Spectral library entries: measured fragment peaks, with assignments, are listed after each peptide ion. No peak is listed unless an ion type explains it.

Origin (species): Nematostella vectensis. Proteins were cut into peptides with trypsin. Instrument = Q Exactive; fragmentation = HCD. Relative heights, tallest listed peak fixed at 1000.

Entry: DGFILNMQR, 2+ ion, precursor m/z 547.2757
• 84.045   82 [imm Q-NH3]
• 86.097   669 [imm L/I]
• 87.056   17 [imm N]
• 88.040   13 [a1]
• 101.071   40 [imm Q]
• 104.053   39 [imm M]
• 120.081   1000 [imm F]
• 173.056   15 [b2]
• 175.119   45 [y1]
• 199.180   31 [internal IL-CO]
• 227.176   12 [internal IL]
• 292.129   26 [a3]
• 320.124   177 [b3]
• 434.217   33 [y3]
• 661.345   239 [y5]
• 774.431   118 [y6]
How sure: near certain

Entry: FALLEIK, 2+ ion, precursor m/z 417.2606
• 84.045   16 [imm E-H2O]
• 84.081   33 [imm K-NH3]
• 86.097   267 [imm L/I]
• 120.081   1000 [imm F]
• 129.102   67 [y1-H2O]
• 130.086   27 [y1-NH3]
• 147.113   87 [y1]
• 157.134   29 [internal AL-CO]
• 185.128   16 [internal AL]
• 191.118   282 [a2]
• 199.180   24 [internal LL-CO]
• 215.139   20 [internal LE-CO]
• 219.113   170 [b2]
• 227.175   48 [internal LL]
• 242.186   20 [y2-H2O]
• 243.134   46 [internal LE]
• 260.197   148 [y2]
• 298.213   18 [internal ALL]
• 332.197   19 [b3]
• 356.218   83 [internal LLE]
• 371.229   43 [y3-H2O]
• 389.240   35 [y3]
• 427.255   36 [internal ALLE]
• 502.323   68 [y4]
• 615.407   131 [y5]
• 686.444   75 [y6]
How sure: near certain